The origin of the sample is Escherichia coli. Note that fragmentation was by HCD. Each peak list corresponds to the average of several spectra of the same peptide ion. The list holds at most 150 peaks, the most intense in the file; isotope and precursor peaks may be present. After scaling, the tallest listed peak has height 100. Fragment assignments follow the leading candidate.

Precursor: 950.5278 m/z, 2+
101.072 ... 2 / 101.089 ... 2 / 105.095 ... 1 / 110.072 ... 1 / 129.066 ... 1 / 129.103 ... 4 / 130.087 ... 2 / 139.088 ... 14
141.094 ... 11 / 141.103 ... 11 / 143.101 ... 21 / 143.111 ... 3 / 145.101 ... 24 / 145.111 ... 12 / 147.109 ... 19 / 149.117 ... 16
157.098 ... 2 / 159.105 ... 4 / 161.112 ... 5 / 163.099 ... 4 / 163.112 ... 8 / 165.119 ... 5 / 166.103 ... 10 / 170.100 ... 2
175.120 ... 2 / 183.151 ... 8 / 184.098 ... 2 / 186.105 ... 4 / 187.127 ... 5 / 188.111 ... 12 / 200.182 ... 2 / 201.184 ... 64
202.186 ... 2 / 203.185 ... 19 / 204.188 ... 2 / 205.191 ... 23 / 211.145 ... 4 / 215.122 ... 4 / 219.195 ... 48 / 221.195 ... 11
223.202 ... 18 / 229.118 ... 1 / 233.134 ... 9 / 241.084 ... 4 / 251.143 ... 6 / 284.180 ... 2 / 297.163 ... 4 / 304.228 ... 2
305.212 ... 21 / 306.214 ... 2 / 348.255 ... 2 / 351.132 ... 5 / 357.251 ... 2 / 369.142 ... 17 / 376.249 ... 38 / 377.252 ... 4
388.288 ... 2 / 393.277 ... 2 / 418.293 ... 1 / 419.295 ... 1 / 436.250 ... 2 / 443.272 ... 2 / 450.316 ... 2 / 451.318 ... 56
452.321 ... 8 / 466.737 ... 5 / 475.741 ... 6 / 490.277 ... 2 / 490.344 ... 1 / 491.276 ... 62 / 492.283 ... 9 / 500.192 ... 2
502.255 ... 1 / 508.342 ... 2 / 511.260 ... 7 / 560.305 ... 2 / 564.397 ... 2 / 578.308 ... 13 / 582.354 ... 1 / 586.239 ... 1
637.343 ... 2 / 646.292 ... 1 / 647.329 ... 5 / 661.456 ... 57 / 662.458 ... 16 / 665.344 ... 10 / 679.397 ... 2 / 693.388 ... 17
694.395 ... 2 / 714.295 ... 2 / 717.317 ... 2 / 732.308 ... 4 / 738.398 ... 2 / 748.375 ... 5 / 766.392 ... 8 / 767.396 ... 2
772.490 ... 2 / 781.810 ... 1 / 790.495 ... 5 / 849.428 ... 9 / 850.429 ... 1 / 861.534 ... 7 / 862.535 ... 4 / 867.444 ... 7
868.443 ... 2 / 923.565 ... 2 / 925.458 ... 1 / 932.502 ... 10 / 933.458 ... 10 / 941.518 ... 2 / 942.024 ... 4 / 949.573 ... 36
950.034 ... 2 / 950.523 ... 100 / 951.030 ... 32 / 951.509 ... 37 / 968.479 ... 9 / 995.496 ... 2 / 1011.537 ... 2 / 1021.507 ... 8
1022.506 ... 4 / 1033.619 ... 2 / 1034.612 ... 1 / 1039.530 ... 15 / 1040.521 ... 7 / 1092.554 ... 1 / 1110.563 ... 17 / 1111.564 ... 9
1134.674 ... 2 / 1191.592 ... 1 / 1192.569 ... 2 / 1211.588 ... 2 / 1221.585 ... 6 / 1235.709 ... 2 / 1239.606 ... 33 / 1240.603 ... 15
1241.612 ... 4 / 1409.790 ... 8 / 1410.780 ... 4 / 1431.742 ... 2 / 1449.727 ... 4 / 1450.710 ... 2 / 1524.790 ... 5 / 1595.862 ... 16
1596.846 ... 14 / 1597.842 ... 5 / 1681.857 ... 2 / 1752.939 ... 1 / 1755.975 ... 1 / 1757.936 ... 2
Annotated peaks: int PL-CO at 183.151 | int PL at 211.145 | intact tag at 305.212 | intact tag iso1 at 306.214 | a1 at 348.255 | b1 at 376.249 | b1 iso1 at 377.252 | y1 at 451.318 | y1 iso1 at 452.321 | b2 at 491.276 | b2 iso1 at 492.283 | b3-H2O at 560.305 | y2 at 564.397 | b3 at 578.308 | a4 at 637.343 | b4-H2O at 647.329 | y3 at 661.456 | y3 iso1 at 662.458 | b4 at 665.344 | a5 at 738.398 | b5-H2O at 748.375 | b5 at 766.392 | b5 iso1 at 767.396 | y4-H2O at 772.490 | y4 at 790.495 | b6-H2O at 849.428 | b6-H2O iso1 at 850.429 | y5 at 861.534 | y5 iso1 at 862.535 | b6 at 867.444 | b6 iso1 at 868.443 | prec-H2O++ at 941.518 | prec-NH3++ at 942.024 | prec++ at 950.523 | prec++ iso1 at 951.030 | b7 at 968.479 | a8 at 1011.537 | b8-H2O at 1021.507 | b8-H2O iso1 at 1022.506 | y7 at 1033.619 | y7 iso1 at 1034.612 | b8 at 1039.530 | b8 iso1 at 1040.521 | b9-H2O at 1092.554 | b9 at 1110.563 | b9 iso1 at 1111.564 | y8 at 1134.674 | b10-H2O at 1221.585 | y9 at 1235.709 | b10 at 1239.606 | b10 iso1 at 1240.603 | b10 iso2 at 1241.612 | y11 at 1409.790 | y11 iso1 at 1410.780 | b12-H2O at 1431.742 | b12 at 1449.727 | b12 iso1 at 1450.710 | y12 at 1524.790
Peptide call: (itraq8)-AN(deam)SSTTTAAEPLK(itraq8)
Certainty: 99%
Modified residues: an iTRAQ 8-plex tag on the N-terminus, deamidation on N2 and an iTRAQ 8-plex tag on K13; Molecular formula: C67[13C]14H138N20[15N]2O29; Monoisotopic mass: 1899.0410 Da; Explained intensity: 50%; Organism: Escherichia coli